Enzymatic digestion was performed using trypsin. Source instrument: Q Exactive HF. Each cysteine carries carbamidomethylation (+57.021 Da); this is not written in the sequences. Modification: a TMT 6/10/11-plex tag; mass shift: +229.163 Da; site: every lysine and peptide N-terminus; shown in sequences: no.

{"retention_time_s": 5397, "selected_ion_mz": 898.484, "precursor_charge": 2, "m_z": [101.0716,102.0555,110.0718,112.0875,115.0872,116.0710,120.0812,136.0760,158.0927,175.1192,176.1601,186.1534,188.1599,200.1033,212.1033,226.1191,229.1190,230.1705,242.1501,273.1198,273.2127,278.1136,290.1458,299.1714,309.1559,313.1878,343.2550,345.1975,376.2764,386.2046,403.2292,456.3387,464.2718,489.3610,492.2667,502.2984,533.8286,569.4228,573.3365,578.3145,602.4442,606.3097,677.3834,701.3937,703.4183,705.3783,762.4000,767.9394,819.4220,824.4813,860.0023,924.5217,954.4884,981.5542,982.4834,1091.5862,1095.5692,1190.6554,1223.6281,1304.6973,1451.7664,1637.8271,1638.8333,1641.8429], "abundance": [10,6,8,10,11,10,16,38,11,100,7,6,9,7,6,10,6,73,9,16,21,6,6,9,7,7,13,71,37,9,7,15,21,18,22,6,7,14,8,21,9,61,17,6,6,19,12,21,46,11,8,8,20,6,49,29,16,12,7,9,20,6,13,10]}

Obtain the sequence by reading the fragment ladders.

At charge 2+, a precursor m/z of 898.484 gives a neutral mass of 1794.953 Da.

y series, read from the C-terminus, beginning at water plus a proton (19.018):
y1 175.1192: +156.1014 = R
y2 290.1458: +115.0266 = D
y3 403.2292: +113.0834 = L/I
y4 502.2984: +99.0692 = V
y5 573.3365: +71.0381 = A
y6 701.3937: +128.0572 = Q
y? 1091.5862: +390.1925 = unidentified residues
y? 1190.6554: +99.0692 = V
y? 1304.6973: +114.0419 = N
y? 1451.7664: +147.0691 = F
Gap between the last y ion and the whole peptide (MH+): 344.19 = D with the terminal +229.16

The b series goes from the N-terminus, and its starting value is a proton (1.007):
b1 345.1975: +344.1902 = D with the terminal +229.16
b2 492.2667: +147.0692 = F
b3 606.3097: +114.0430 = N
b4 705.3783: +99.0686 = V
b5 762.4000: +57.0217 = G
b6 819.4220: +57.0220 = G
b7 982.4834: +163.0614 = Y
b8 1095.5692: +113.0858 = L/I
b9 1223.6281: +128.0589 = Q

Sequence matched: DFNVGGYIQAVLDR (theoretical mass 1794.947 Da). The masses do not tell L from I, so that choice is not read from the ladders.

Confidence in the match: 99%
Ion assignments: immonium Q 101.0716 | immonium R-NH3 112.0875 | immonium F 120.0812 | immonium Y 136.0760 | y1-NH3 158.0927 | y1 175.1192 | internal QA 200.1033 | internal LD 229.1190 | intact tag 230.1705 | internal IQ 242.1501 | y2-NH3 273.1198 | internal GGY 278.1136 | y2 290.1458 | internal QAV 299.1714 | internal IQA 313.1878 | b1 345.1975 | y3-NH3 386.2046 | y3 403.2292 | a2 464.2718 | b2 492.2667 | y4 502.2984 | y5 573.3365 | a3 578.3145 | b3 606.3097 | a4 677.3834 | y6 701.3937 | b4 705.3783 | b5 762.4000 | b6 819.4220 | a7 954.4884 | b7 982.4834 | y10 1091.5862 | b8 1095.5692 | y11 1190.6554 | b9 1223.6281 | y12 1304.6973 | y13 1451.7664